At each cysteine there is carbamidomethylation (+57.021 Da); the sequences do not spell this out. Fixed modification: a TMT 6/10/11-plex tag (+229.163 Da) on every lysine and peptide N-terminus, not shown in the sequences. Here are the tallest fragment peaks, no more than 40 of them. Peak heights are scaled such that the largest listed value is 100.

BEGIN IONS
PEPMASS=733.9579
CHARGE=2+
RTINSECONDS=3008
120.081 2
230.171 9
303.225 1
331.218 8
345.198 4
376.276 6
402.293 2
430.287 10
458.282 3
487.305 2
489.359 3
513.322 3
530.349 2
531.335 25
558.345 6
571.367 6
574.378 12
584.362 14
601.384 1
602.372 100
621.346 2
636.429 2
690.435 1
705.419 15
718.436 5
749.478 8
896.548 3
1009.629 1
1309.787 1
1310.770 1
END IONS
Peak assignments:
376.276 y1
489.359 y2
749.478 y4
896.548 y5
1009.629 y6
345.198 b1
458.282 b2
571.367 b3
718.436 b4
430.287 a2
120.081 Imm-F
230.171 cleaved tag
Best match: DILFPYIK, probability 0.99
Error: +4.2 ppm; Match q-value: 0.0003; Species: Rattus norvegicus; Neutral mass: 1465.901 Da; Residues the ladder does not order: P5-Y6

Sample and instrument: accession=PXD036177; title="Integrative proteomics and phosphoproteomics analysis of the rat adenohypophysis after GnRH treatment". Material from Rattus norvegicus was analysed. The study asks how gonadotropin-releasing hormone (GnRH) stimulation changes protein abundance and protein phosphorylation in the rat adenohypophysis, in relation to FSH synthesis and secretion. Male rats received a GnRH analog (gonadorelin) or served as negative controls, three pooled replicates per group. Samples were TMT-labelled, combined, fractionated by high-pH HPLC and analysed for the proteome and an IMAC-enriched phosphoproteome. The enzyme used for digestion was trypsin. The measurements used Q Exactive HF as the mass spectrometer and HCD for fragmentation.